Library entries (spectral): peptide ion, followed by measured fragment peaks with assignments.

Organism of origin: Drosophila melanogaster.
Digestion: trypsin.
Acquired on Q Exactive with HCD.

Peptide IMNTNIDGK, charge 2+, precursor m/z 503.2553
101.07 6
102.06 7
104.05 7 imm M
120.08 8
129.10 14 y1-H2O
130.09 4 y1-NH3
130.10 3
136.08 8
141.07 3
147.11 6 y1
155.12 12
158.09 4
166.09 73
169.13 44
173.13 8
175.12 28
180.10 5
183.11 19
185.13 4
185.16 4
187.11 4 y2-NH3
197.13 8
200.14 4
201.12 4
204.13 14 y2
205.06 5
215.14 9
216.10 12
217.14 36 a2
230.08 7
240.13 4
245.13 5 b2
246.09 4
247.11 12
271.18 4
288.20 4
299.06 4
302.10 4
319.16 17 y3
330.14 3
359.24 18
421.72 22
432.25 8 y4
445.21 8
453.72 5
458.31 32
471.26 19
472.20 3
546.29 4 y5
547.28 4
570.34 4
573.34 22
647.34 6 y6
648.33 3
702.38 10
744.36 6 y7-NH3
745.38 8
759.40 100
761.38 18 y7
762.38 11
769.39 7
842.44 21
892.42 10 y8
906.43 9
Confidence: 99%

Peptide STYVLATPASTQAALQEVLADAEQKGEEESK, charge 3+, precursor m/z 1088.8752
129.10 10 y1-H2O
136.08 93 imm Y
147.11 8 y1
169.13 43
173.13 47
185.16 7 int VL-CO
197.13 18
201.12 26 int EV-CO
213.16 9 int VL
229.12 20 int EV
234.14 10 y2
235.14 18 int YV-CO
263.14 17 int YV
265.12 9 int TY
266.15 9
284.16 21
300.16 9 int LAD
334.14 100 b3-H2O
339.17 7 int QEV-H2O
352.15 68 b3
357.18 8 int QEV
364.19 10 int TYV
376.22 10 int YVL
419.22 11
423.23 16
433.21 12 b4-H2O
451.22 52 b4
485.23 12
492.23 11 y4
528.28 10
546.29 12 b5-H2O
556.27 15 int PASTQA
564.30 16 b5
566.30 7
599.32 10
617.33 10 b6-H2O
627.31 15
635.34 10 b6
678.29 30 y6
700.37 9
710.34 8
718.38 10 b7-H2O
728.35 7
740.39 14
806.39 16 y7
927.46 53
934.45 11 y8
997.49 10
1063.49 8 y9
1096.57 9
1134.53 25 y10
1181.08 9 y22++
1249.56 20 y11
1256.62 14 y24-NH3++
1265.13 65 y24++
1315.65 17 y25++
1316.15 31 y25++ isotope
1320.58 33 y12
1351.17 15 y26++
1433.67 23 y13
1532.74 14 y14
1661.79 13 y15
1789.85 10 y16
1902.92 8 y17
Confidence: 99%

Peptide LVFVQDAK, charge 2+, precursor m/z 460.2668
101.07 11 imm Q
102.06 9
104.05 4
110.07 10
115.09 3
118.09 4
120.08 77 imm F
129.10 44 y1-H2O
130.09 11 y1-NH3
136.08 14
143.12 9
147.11 19 y1
157.10 5
159.09 4
159.11 6
165.10 9
170.06 4
173.13 4
175.12 15
183.11 3
183.15 5
185.16 100 a2
200.14 4 y2-H2O
201.12 11 y2-NH3
203.10 5
205.10 4
213.16 21 b2
215.14 8
218.15 28 y2
219.15 26 int VF-CO
228.13 4 int VQ
229.12 7
234.14 5
242.15 4
242.19 5
244.09 14 int QD
247.14 16 int VF
286.10 4
288.20 4
310.18 2
315.13 6 int QDA
333.18 14 y3
341.25 3
343.16 6 int VQD
375.20 5 int FVQ
443.22 13 y4-H2O
444.21 14 y4-NH3
462.25 7
478.27 7
484.32 16
490.23 8 int FVQD
515.33 4
559.25 3
560.30 17 y5
561.32 2
576.28 4
615.36 4
644.37 8
675.34 3
707.37 58 y6
722.34 4
755.40 3
806.44 7 y7
820.46 3
Confidence: 99%

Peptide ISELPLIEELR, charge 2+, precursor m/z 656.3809
101.07 2
102.06 12 imm E
110.07 4
116.07 1
120.08 8
129.10 4
136.08 5
147.11 1
155.12 1
158.09 1 y1-NH3
169.10 2
173.13 10 a2
175.12 9 y1
183.11 21 b2-H2O
183.15 9 int LP-CO
187.14 2
189.09 2 int SE-CO
197.13 3
199.07 7 int SE-H2O
199.18 2
201.12 13 b2
211.14 10 int LP
215.10 1
215.14 6 int EL-CO
217.08 9 int SE
229.16 1
234.12 1
243.13 4 int EL
271.18 1 y2-NH3
277.12 1
284.16 4
285.13 1
288.20 11 y2
302.17 2 a3
312.16 46 b3-H2O
314.17 2
324.23 3 int LPL
330.17 27 b3
372.18 2 int IEE
398.22 1
415.26 3 a4
417.25 5 y3
425.24 1
427.22 1 int SELP
435.26 11 y7++
443.25 2 b4
453.27 3 int ELPL
546.29 7 y4
582.32 3 int PLIEE
659.37 12 y5
695.40 1 int PLIEEL
772.46 8 y6
852.48 4 y7-NH3
869.51 100 y7
982.59 9 y8
1049.50 1
1111.64 9 y9
1198.67 12 y10
Confidence: 99%

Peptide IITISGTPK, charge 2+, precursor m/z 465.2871
101.07 8
102.06 9
110.07 31
115.05 5
116.07 6
120.08 29
129.10 51 y1-H2O
130.09 21 y1-NH3
130.10 5
136.08 41
141.10 7
143.12 13
147.11 38 y1
169.10 6
171.11 11
173.13 16 int IS-CO
175.12 29
183.15 13
185.09 5
187.14 24 int IT-CO
197.13 7 int IT-H2O
199.18 100 a2
200.14 6
201.12 12 int IS
203.12 7
211.14 7
215.14 15 int IT
223.11 40
226.12 5
226.15 14 y2-H2O
227.18 24 b2
237.12 7
239.10 6
244.17 67 y2
246.18 7
248.06 8
260.20 5
265.08 6
272.17 5
283.14 6
301.67 8
324.17 8
333.21 7
345.21 5 y3
362.03 5
384.22 7 y4-H2O
392.20 7
402.23 6
420.20 7
442.23 7
461.25 9
471.26 10 y5-H2O
489.27 23 y5
574.33 11
575.32 5
602.35 14 y6
614.31 8
665.33 6
681.32 5
685.39 16 y7-H2O
701.44 13
703.40 63 y7
784.47 22
816.48 9 y8
Confidence: 99%